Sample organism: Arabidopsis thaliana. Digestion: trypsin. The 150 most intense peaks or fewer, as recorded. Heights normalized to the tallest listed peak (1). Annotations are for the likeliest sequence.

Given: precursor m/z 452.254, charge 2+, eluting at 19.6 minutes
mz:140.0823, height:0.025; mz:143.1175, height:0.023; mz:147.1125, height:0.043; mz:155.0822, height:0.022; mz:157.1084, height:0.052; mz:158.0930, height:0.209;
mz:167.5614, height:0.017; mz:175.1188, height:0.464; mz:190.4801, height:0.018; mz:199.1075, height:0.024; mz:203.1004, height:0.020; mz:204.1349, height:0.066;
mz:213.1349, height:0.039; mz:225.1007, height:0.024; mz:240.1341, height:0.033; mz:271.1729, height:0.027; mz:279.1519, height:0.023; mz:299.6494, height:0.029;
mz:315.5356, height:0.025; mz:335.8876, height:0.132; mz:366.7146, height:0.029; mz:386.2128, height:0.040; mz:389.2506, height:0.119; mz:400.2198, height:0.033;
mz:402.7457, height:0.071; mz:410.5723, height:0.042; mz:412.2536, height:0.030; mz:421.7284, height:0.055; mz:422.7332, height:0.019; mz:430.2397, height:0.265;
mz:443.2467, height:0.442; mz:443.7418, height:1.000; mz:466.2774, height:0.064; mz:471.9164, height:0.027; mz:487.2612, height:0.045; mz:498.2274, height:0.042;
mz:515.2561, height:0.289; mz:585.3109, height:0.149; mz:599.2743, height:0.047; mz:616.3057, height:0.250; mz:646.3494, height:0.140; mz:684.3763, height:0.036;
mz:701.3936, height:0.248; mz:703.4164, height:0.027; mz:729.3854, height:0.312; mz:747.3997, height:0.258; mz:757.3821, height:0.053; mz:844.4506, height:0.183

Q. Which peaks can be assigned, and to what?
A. y1 +R at 175.1188 | y3 +TL at 389.2506 | y5 +QE at 646.3494 | y6 +T at 747.3997 | b3 +RTQ at 386.2128 | b4 +E at 515.2561 | b5 +T at 616.3057 | b6 +L at 729.3854 | y1-H2O at 157.1084 | y1-NH3 at 158.0930 | y2-NH3 at 271.1729 | b4-NH3 at 498.2274 | b5-NH3 at 599.2743 | b5-H2O 2+ at 299.6494 | a4 at 487.2612 | a6 at 701.3936 | p-H2O 2+ at 443.2467 | p-NH3 2+ at 443.7418

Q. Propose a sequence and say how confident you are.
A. RTQETLR
Reliability: very high

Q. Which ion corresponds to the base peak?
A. Assignment for m/z 443.7418: p-NH3 2+, i.e. the whole peptide after loss of ammonia.

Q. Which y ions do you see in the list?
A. y1, y3, y5 and y6.

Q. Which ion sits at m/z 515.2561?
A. That peak, m/z 515.2561, is b4: the first 4 residues (RTQE), charge 1+.